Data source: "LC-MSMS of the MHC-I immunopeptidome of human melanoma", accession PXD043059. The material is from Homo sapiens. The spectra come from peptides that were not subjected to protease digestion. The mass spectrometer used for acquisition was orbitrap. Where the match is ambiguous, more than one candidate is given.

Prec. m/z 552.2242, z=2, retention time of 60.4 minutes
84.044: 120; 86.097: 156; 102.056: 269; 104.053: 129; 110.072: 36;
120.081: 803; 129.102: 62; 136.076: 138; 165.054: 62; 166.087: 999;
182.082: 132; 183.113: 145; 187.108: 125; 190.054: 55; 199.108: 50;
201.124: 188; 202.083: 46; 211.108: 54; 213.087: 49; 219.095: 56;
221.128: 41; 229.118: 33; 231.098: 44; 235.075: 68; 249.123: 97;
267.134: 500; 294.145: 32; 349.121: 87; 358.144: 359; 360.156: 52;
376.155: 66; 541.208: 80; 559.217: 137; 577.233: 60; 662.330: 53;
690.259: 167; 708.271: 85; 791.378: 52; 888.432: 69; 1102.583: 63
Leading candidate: EVM[Oxidation]SNMETF
Est. probability: 99%
Could also be: n/a
Mods: oxidation on M3
Calculated monoisotopic mass: 1102.4311 Da
Matched intensity: 75%
Protein's organism: Homo sapiens
Precursor neutral mass: 1102.434 Da
What each peak is:
84.044: 120 "imm E-H2O"; 86.097: 156 "n/a"; 102.056: 269 "a1"; 104.053: 129 "imm M"; 110.072: 36 "n/a";
120.081: 803 "imm F"; 129.102: 62 "n/a"; 136.076: 138 "n/a"; 165.054: 62 "n/a"; 166.087: 999 "y1";
182.082: 132 "n/a"; 183.113: 145 "n/a"; 187.108: 125 "n/a"; 190.054: 55 "n/a"; 199.108: 50 "n/a";
201.124: 188 "a2"; 202.083: 46 "internal SN"; 211.108: 54 "b2-H2O"; 213.087: 49 "internal ET-H2O"; 219.095: 56 "n/a";
221.128: 41 "n/a"; 229.118: 33 "b2"; 231.098: 44 "internal ET"; 235.075: 68 "internal M[Oxidation]S"; 249.123: 97 "y2-H2O";
267.134: 500 "y2"; 294.145: 32 "n/a"; 349.121: 87 "internal M[Oxidation]SN"; 358.144: 359 "b3-H2O"; 360.156: 52 "n/a";
376.155: 66 "b3"; 541.208: 80 "n/a"; 559.217: 137 "b5-H2O"; 577.233: 60 "b5"; 662.330: 53 "n/a";
690.259: 167 "b6-H2O"; 708.271: 85 "b6"; 791.378: 52 "n/a"; 888.432: 69 "n/a"; 1102.583: 63 "n/a"